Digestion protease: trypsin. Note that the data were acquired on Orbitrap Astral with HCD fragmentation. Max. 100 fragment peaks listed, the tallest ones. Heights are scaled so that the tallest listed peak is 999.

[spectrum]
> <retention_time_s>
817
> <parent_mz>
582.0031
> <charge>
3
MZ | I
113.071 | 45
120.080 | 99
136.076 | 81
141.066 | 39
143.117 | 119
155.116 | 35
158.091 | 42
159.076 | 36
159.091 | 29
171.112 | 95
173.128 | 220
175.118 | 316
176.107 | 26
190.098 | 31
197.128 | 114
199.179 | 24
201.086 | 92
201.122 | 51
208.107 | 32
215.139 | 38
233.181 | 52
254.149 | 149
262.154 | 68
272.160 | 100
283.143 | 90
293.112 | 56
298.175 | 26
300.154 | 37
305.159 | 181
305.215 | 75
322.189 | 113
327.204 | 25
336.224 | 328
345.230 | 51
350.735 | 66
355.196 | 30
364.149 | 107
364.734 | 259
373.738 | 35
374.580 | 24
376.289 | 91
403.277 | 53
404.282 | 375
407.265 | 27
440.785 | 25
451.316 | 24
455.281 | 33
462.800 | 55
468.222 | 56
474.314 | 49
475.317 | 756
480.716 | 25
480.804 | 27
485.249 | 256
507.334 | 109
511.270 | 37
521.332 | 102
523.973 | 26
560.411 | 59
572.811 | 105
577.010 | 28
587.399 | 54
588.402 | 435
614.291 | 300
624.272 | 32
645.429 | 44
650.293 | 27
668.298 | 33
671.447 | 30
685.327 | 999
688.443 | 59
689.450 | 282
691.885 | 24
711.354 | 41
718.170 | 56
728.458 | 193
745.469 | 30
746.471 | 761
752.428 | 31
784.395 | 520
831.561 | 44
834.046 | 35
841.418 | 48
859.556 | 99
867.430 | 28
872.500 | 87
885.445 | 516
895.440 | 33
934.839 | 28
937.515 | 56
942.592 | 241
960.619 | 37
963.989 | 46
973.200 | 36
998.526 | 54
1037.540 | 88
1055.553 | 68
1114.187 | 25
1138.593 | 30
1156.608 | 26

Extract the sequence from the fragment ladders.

Neutral mass 1742.987 Da (precursor m/z 582.0031, 3+).

From a start of water plus a proton (19.018), the y ions read from the C-terminal end:
y1 175.118: +156.100 = R
y2 322.189: +147.071 = F
y3 485.249: +163.060 = Y
y4 614.291: +129.042 = E
y5 685.327: +71.036 = A
y6 784.395: +99.068 = V
y7 885.445: +101.050 = T
y8 998.526: +113.081 = L/I
y9 1055.553: +57.027 = G
y10 1156.608: +101.055 = T
MH+ - last y ion: 587.39 = an unassigned stretch

b ions, from the N-terminus, starting at a proton (1.007):
b1 404.282: +403.275 = V with the terminal +304.21
b2 475.317: +71.035 = A
b3 588.402: +113.085 = L/I
b4 689.450: +101.048 = T
b5 746.471: +57.021 = G
b6 859.556: +113.085 = L/I

[TMTpro]-VALTGLTVAEYFR, calculated mass 1742.989 Da, is the peptide that was matched. Caveat: nothing in these steps tells L from I.

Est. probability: 99%
Fragment annotation:
120.080	Imm-F
136.076	Imm-Y
141.066	TG-H2O internal
143.117	GL-CO internal
158.091	y1-NH3
159.076	TG internal
171.112	GL internal
173.128	TV-CO internal
175.118	y1
197.128	LT-H2O internal
201.086	AE internal
201.122	TV internal
215.139	LT internal
254.149	LTG-H2O internal
272.160	LTG internal
293.112	EY internal
300.154	VAE internal
305.159	y2-NH3
305.215	whole tag
322.189	y2
364.149	AEY internal
376.289	a1
404.282	b1
468.222	y3-NH3
475.317	b2
485.249	y3
560.411	a3
588.402	b3
614.291	y4
668.298	y5-NH3
685.327	y5
689.450	b4
728.458	b5-H2O
746.471	b5
784.395	y6
831.561	a6
859.556	b6
867.430	y7-H2O
872.500	precursor^2+
885.445	y7
942.592	b7-H2O
998.526	y8
1037.540	y9-H2O
1055.553	y9
1138.593	y10-H2O
1156.608	y10